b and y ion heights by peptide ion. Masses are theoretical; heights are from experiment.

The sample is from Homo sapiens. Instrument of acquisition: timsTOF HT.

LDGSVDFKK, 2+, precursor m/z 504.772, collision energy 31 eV
229.118[6] b2
275.208[10] y2
286.140[14] b3
373.172[3] b4
422.276[30] y3
472.240[5] b5
537.303[32] y4
587.267[3] b6
636.372[24] y5
723.404[21] y6
734.336[4] b7
780.425[98] y7
862.430[5] b8
895.452[100] y8

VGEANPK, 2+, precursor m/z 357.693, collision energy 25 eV
244.166[45] y2
358.208[24] y3
429.246[43] y4
558.288[22] y5
615.310[100] y6

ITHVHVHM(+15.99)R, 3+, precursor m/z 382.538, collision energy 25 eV
230.110[22] y3^2
348.174[23] y5^2
352.198[35] b3
397.708[28] y6^2
451.266[12] b4
459.213[18] y3
466.238[100] y7^2
516.761[51] y8^2
558.282[32] y4
588.325[20] b5
695.341[56] y5
794.409[41] y6

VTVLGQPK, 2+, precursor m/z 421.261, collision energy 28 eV
201.123[2] b2
244.166[39] y2
300.192[2] b3
372.224[8] y3
413.276[2] b4
429.246[51] y4
542.330[100] y5
598.356[1] b6
641.398[96] y6
742.446[55] y7

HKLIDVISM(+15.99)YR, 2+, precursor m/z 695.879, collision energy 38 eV
266.161[61] b2
379.245[100] b3
485.218[45] y3
492.329[64] b4
572.250[31] y4
607.356[34] b5
685.334[48] y5
706.425[69] b6
784.402[99] y6
899.429[75] y7
1012.513[63] y8
1125.597[65] y9

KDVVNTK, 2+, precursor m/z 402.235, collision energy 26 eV
248.160[15] y2
343.198[24] b3
362.203[28] y3
461.272[86] y4
556.309[23] b5
560.340[86] y5
657.357[25] b6
675.367[100] y6

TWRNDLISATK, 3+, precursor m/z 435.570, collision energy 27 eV
248.160[47] y2
319.198[50] y3
337.156[58] b5^2
406.230[55] y4
444.235[33] b3
519.314[35] y5
558.278[23] b4
602.328[43] y10^2
632.398[22] y6
673.305[100] b5
786.389[45] b6
899.473[20] b7